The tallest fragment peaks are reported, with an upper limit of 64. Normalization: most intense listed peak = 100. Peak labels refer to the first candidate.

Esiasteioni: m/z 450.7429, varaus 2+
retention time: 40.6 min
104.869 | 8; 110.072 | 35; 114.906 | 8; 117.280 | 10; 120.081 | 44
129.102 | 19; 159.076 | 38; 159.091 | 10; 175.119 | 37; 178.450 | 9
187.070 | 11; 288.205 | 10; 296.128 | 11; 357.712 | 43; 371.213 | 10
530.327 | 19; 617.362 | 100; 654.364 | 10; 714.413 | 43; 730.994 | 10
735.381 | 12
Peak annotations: 175.119 = y1 +R | 288.205 = y2 +L | 530.327 = y4 +EL | 617.362 = y5 +S | 714.413 = y6 +P | 357.712 = y6^2 | 187.070 = b2 +DA | 159.076 = a2
Sequences that fit:
- DAPSELLR | 99%
Intensity explained: 60%
Cleavages seen: 5 of 7
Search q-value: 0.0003
Protein match: DnaJ homolog subfamily C member 12 (DNAJC12, Q9UKB3)
Protein positions: 184-191
Taxon: Homo sapiens
Observed mass: 899.471 Da
Stretches of unproven order: D1-A2, E5-L6

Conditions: The sample was obtained from Homo sapiens. Sample details: run type: fraction series; material: kidney cortex biopsy, pooled; fraction: gel slice 18. The proteins were cleaved with trypsin. Instrument used: Q Exactive HF.